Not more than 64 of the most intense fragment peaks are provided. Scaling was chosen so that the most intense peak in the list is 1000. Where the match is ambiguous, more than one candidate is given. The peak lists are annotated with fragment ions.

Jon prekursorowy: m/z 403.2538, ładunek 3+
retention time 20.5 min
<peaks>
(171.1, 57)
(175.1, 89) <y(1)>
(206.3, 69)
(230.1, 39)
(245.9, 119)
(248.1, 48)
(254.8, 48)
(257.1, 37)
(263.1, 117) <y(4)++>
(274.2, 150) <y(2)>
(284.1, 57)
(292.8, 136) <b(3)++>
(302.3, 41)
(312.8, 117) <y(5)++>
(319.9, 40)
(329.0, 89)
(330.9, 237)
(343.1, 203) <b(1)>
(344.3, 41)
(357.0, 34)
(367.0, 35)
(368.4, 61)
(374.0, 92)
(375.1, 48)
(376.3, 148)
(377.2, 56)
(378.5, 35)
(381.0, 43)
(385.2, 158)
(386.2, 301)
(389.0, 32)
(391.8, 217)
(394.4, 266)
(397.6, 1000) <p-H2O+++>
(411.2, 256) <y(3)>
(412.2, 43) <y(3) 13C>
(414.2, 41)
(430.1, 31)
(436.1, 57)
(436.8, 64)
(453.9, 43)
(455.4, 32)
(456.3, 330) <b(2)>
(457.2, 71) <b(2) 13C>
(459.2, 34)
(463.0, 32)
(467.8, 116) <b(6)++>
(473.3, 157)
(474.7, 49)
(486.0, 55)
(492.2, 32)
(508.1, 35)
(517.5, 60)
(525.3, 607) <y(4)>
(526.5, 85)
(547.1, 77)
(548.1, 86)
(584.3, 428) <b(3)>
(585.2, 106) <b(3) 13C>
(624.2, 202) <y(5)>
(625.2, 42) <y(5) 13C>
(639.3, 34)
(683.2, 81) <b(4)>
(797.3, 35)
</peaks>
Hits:
  [TMT6plex]-LLQVNHVR | secure, 99%
Mods: a TMT 6/10/11-plex tag on the N-terminus
Formula: C51[13C]4H95N16[15N]O13
Theoretical neutral mass: 1206.7400 Da
Mass error: -0.3 ppm
Bonds covered: 7 of 7
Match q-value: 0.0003
Species: Homo sapiens
Precursor neutral mass: 1206.740 Da

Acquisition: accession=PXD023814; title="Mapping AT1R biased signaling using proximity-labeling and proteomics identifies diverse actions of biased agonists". Organism of origin: Homo sapiens. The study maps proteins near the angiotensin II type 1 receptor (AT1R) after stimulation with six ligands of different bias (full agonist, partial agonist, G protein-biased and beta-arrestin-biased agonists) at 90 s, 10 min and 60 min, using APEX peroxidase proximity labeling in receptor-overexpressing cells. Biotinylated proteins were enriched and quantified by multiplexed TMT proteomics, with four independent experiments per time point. Recorded for this sample: material: cells (streptavidin-enriched proximity-labeled proteins); genotype: doxycycline-inducible AT1R-APEX overexpression; extract: biotin-streptavidin enrichment; method: TMT multiplexed labeling, Orbitrap. Cleavage enzyme: trypsin. Fragmentation type: CID. Fragment masses are of low resolution, good to about 0.5 m/z.